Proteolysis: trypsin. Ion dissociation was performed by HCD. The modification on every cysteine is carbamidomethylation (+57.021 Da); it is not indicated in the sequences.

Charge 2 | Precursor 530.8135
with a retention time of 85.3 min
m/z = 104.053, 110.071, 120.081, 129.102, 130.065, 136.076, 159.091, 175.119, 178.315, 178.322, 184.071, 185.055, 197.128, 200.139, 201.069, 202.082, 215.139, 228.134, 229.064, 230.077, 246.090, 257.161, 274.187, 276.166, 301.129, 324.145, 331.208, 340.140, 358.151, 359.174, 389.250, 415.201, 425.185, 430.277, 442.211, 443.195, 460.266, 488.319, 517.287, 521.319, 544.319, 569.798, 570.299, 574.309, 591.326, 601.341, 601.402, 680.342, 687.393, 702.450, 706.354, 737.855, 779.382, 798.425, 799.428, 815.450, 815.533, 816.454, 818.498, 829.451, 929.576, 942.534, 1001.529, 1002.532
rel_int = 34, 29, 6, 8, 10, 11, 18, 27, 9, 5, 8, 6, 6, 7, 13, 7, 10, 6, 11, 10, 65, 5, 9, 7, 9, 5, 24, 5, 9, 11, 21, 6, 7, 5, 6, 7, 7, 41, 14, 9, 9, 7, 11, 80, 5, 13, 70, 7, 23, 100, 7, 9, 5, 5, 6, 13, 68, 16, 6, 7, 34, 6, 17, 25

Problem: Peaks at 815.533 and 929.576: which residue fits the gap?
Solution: The gap amounts to 114.043; the matching residue is asparagine (N) at residue mass 114.043.

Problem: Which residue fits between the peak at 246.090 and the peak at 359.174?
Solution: Between the peaks lies a gap of 113.084, matching leucine or isoleucine (L/I), for which the residue mass is 113.084.

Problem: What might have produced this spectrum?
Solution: MNLTLVITR
Confidence in the match: secure, 99%
Also possible: none

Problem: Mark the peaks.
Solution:
* 175.119 = y1
* 276.166 = y2
* 389.250 = y3
* 488.319 = y4
* 601.402 = y5
* 702.450 = y6
* 815.533 = y7
* 929.576 = y8
* 246.090 = b2
* 359.174 = b3
* 229.064 = b2-17
* 442.211 = b4-18
* 443.195 = b4-17
* 197.128 = internal LT-18
* 200.139 = internal NL-28
* 215.139 = internal LT
* 228.134 = internal NL
* 104.053 = imm M
Probably co-isolated: NDGYHWQIGGWVR (3+, m/z 529.92): b2 230.077, y2 274.187, y3 460.266, y4 517.287, y5 574.309, y6 687.393, y7 815.450, y8 1001.529